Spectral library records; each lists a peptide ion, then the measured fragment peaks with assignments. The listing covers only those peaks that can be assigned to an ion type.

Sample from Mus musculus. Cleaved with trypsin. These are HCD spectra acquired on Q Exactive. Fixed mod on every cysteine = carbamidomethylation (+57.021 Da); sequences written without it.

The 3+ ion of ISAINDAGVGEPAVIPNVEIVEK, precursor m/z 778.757
169.096 <29>(internal PA) 183.112 <7>(b2-H2O) 187.071 <12>(internal DA) 201.122 <5>(b2) 212.102 <13>(internal PN)
254.149 <9>(b3-H2O) 258.143 <5>(y2-H2O) 268.165 <26>(internal PAV) 272.159 <5>(b3) 276.155 <4>(y2)
311.170 <10>(internal PNV) 343.160 <7>(internal IND) 375.223 <6>(y3) 381.248 <6>(internal PAVI) 440.213 <28>(internal PNVE)
464.260 <19>(y8 2+) 488.307 <11>(y4) 553.297 <26>(internal PNVEI) 617.349 <6>(y5) 652.365 <15>(internal PNVEIV)
716.415 <6>(y6) 742.369 <8>(b8) 830.459 <8>(y7) 841.435 <6>(b9) 927.512 <100>(y8)
1027.502 <16>(b11) 1040.599 <18>(y9) 1139.668 <9>(y10) 1195.590 <7>(b13) 1307.759 <8>(y12)
Posterior probability: 0.99

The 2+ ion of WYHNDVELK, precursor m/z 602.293
84.081 <65>(K-NH3 immonium) 86.097 <76>(L/I immonium) 102.055 <20>(E immonium) 110.071 <67>(H immonium) 129.102 <100>(y1-H2O)
130.086 <42>(y1-NH3) 136.075 <30>(Y immonium) 147.112 <83>(y1) 159.091 <63>(W immonium) 252.108 <17>(internal HN)
260.196 <55>(y2) 322.154 <40>(a2) 367.135 <27>(internal HND) 427.721 <53>(y7 2+) 466.203 <23>(internal HNDV)
509.256 <17>(y8 2+) 699.252 <19>(b5-NH3) 717.375 <28>(y6) 854.435 <41>(y7) 927.359 <27>(b7-NH3)
Posterior probability: 0.99